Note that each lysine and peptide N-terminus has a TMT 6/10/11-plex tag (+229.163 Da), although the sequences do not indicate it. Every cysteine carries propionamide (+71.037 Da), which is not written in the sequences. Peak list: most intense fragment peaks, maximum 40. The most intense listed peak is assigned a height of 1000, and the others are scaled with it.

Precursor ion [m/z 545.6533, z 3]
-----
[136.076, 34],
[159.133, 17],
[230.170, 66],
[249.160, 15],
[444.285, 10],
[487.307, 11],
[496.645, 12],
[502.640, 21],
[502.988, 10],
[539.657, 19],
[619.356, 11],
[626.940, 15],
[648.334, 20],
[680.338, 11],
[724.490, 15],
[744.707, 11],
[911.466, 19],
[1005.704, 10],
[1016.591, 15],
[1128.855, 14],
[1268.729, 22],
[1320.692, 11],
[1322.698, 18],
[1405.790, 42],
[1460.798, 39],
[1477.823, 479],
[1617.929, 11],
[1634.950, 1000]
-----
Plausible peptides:
  HKYENKE (0.90)
Monoisotopic mass: 1633.9396 Da
Error: -1.0 ppm
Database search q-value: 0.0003
Source protein: Cytochrome b-c1 complex subunit 9 (Uqcr10, Q8R1I1)
Protein's organism: Mus musculus
Precursor neutral mass: 1633.938 Da
Order not fixed by the main ion series: N5-E7
Peak annotations:
-----
[136.076, 34] immonium Y,
[159.133, 17] ?,
[230.170, 66] tag ion,
[249.160, 15] ?,
[444.285, 10] b3++,
[487.307, 11] y2-H2O,
[496.645, 12] ?,
[502.640, 21] ?,
[502.988, 10] ?,
[539.657, 19] parent-H2O+++,
[619.356, 11] y3,
[626.940, 15] ?,
[648.334, 20] ?,
[680.338, 11] ?,
[724.490, 15] b2,
[744.707, 11] ?,
[911.466, 19] y5,
[1005.704, 10] ?,
[1016.591, 15] b4,
[1128.855, 14] ?,
[1268.729, 22] y6,
[1320.692, 11] ?,
[1322.698, 18] ?,
[1405.790, 42] ?,
[1460.798, 39] ?,
[1477.823, 479] ?,
[1617.929, 11] ?,
[1634.950, 1000] parent
-----

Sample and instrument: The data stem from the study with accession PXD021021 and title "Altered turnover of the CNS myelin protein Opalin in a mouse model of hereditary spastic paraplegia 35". The sample comes from Mus musculus. Sample details: material: brain myelin; mixed conditions: wild type and FA2H knockout at 6, 13 and 17 months. The peptides result from digestion with trypsin. Instrument = LTQ Orbitrap Velos. Peaks come from MaxQuant's processed lists, in which most multiply charged fragments are given as 1+.